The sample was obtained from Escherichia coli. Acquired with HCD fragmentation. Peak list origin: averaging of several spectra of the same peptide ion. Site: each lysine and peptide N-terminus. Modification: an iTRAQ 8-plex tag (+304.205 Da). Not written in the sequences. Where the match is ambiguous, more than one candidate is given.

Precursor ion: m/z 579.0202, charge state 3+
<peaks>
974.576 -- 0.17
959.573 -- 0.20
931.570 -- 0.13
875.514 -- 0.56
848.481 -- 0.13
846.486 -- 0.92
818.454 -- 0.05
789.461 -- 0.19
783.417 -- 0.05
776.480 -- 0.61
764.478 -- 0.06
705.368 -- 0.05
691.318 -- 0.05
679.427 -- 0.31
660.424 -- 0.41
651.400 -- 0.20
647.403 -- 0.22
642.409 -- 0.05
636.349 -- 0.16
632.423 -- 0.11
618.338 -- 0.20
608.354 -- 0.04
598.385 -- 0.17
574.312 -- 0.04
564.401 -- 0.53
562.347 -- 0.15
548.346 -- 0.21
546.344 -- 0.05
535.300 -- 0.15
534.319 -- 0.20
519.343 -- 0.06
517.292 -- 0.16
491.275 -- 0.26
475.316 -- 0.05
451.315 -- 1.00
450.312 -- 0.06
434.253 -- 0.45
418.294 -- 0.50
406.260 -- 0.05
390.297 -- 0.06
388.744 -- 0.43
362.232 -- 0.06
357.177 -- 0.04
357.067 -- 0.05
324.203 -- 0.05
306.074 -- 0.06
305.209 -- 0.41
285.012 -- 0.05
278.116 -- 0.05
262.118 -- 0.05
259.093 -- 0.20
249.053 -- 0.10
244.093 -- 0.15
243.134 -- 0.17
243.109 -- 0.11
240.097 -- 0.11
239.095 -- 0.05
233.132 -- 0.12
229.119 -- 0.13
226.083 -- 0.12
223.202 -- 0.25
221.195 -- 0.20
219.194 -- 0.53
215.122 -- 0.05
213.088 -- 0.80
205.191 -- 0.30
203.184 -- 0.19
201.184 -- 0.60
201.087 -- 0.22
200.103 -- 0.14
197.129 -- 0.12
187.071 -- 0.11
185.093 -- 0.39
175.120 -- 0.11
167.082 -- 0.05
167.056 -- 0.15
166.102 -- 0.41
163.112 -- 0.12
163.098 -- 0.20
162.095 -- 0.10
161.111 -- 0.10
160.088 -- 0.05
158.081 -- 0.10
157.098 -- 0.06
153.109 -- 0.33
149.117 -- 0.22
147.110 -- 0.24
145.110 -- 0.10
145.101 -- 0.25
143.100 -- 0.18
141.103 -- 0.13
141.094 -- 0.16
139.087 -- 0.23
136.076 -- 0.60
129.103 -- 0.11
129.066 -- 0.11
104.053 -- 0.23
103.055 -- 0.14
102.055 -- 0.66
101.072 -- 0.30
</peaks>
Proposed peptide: LEIEGLPDLK (99%)
Cleavages seen: 8 of 9 | From protein: Aconitate hydratase B (acnB, P36683)
Labelled peaks:
102.055  imm E
305.209  intact tag
388.744  y4 2+
390.297  a1
418.294  b1
451.315  y1
519.343  a2
564.401  y2
632.423  a3
642.409  b3-H2O
660.424  b3
679.427  y3
776.480  y4
789.461  b4
846.486  b5
931.570  a6
959.573  b6